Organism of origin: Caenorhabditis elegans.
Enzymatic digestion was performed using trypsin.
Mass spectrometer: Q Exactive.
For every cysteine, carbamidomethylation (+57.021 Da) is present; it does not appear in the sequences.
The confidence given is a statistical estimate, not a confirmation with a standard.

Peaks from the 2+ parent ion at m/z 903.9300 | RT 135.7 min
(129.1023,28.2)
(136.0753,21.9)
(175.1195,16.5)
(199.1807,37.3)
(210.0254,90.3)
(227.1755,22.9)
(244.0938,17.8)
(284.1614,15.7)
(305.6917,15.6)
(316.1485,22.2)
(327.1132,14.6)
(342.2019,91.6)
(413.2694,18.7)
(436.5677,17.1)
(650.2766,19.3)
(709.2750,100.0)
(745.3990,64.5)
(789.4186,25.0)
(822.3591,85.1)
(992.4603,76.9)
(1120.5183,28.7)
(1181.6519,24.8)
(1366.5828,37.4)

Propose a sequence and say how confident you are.
LIDVMDQGLIGMEGCR - 99%

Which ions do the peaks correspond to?
y1 175.1195
a2 199.1807
b2 227.1755
DQ internal 244.0938
b3 342.2019
y6 709.2750
y7 822.3591
y9 992.4603
y10 1120.5183
y12 1366.5828

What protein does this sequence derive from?
ATP-dependent RNA helicase laf-1 (laf-1, D0PV95), residues 377 to 392.

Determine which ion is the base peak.
It is y6 at m/z 709.2750: the last 6 residues (GMEGCR), charge 1+.